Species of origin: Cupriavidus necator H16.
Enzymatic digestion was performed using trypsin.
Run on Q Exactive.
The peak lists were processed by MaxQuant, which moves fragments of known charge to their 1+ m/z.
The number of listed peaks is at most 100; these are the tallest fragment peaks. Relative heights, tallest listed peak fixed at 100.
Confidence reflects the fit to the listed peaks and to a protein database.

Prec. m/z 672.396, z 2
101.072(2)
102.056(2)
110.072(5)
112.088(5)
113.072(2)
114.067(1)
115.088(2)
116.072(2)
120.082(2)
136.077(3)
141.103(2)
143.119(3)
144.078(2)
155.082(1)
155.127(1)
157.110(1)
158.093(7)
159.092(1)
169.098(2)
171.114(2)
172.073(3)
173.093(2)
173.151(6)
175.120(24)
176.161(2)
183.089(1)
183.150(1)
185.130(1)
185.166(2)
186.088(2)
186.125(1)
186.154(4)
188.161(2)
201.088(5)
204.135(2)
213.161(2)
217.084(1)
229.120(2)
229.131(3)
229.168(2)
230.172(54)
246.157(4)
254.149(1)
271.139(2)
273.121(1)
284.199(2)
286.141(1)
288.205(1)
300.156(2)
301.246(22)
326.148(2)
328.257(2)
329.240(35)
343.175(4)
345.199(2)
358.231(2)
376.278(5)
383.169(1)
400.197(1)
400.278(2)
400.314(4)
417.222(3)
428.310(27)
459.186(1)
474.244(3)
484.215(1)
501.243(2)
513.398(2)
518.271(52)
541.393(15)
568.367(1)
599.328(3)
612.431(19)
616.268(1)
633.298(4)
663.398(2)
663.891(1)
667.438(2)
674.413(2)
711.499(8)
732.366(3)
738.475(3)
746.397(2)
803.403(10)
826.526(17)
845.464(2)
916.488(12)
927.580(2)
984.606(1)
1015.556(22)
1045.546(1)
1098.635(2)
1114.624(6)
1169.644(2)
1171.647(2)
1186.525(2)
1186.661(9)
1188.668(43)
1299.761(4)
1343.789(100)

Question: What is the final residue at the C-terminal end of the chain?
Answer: It is arginine (R).

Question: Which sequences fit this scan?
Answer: [+229.1629]-VVIAVDTGNAR (high, 99%)

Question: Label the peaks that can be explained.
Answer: precursor at 1343.789, tag ion at 230.172, y5 at 518.271, b1 at 329.240, b2 at 428.310, y1 at 175.120, a1 at 301.246, y10 at 1015.556, b4 at 612.431, b6 at 826.526, b3 at 541.393, y9 at 916.488, y8 at 803.403, b5 at 711.499, y1-NH3 at 158.093, R-NH3 immonium at 112.088, y6 at 633.298, a2 at 400.314, y3-NH3 at 343.175, y2 at 246.157, y7 at 732.366, y2-NH3 at 229.131, internal GN at 172.073, internal AV-CO at 143.119, y4 at 417.222, y5-NH3 at 501.243, a3 at 513.398, internal AV at 171.114, internal GN-CO at 144.078, precursor-H2O++ at 663.398, b9 at 1098.635, internal NA at 186.088, b7 at 927.580, internal VIA at 284.199, internal VI at 213.161, internal VI-CO at 185.166, internal TGN at 273.121, y4-NH3 at 400.197, internal DT at 217.084, internal AVD at 286.141, b8 at 984.606, precursor-NH3++ at 663.891, y6-NH3 at 616.268, internal IA at 185.130, y1-H2O at 157.110

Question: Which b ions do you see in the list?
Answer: b1, b2, b3, b4, b5, b6, b7, b8 and b9.